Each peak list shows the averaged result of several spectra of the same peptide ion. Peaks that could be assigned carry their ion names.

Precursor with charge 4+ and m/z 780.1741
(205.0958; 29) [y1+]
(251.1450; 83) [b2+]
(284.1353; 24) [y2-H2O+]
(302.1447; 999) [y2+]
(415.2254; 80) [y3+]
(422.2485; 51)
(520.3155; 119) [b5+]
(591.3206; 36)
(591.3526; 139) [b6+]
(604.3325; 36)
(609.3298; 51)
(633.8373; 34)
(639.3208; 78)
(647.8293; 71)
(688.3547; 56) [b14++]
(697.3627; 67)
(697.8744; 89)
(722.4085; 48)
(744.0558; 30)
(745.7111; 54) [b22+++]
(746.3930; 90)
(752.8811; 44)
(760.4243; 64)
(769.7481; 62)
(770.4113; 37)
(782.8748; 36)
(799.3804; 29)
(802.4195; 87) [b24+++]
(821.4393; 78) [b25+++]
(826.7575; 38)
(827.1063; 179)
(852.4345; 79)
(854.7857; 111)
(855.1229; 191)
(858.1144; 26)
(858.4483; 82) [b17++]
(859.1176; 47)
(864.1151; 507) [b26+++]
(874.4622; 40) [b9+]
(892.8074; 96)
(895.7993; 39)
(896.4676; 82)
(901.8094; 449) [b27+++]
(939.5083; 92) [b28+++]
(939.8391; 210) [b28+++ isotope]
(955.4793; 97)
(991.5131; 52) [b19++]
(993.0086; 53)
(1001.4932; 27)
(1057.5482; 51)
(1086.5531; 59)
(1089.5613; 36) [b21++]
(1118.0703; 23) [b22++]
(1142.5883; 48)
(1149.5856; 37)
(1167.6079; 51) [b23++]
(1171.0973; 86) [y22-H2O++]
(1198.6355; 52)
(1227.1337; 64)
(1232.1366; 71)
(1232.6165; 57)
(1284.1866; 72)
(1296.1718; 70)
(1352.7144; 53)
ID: IHGLVAPADGAHHVQVLHEPVGVAGQIIPW - secure
Mods: none
Molecular formula: C144H221N41O37
Theoretical neutral mass: 3116.6672 Da
Stretches of unproven order: I1-H2, G3-V5, P7-D9, G10-V14, Q15-L17, H18-E19, P20-V21

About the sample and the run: Source species: Zea mays. The peptide ions were fragmented by CID.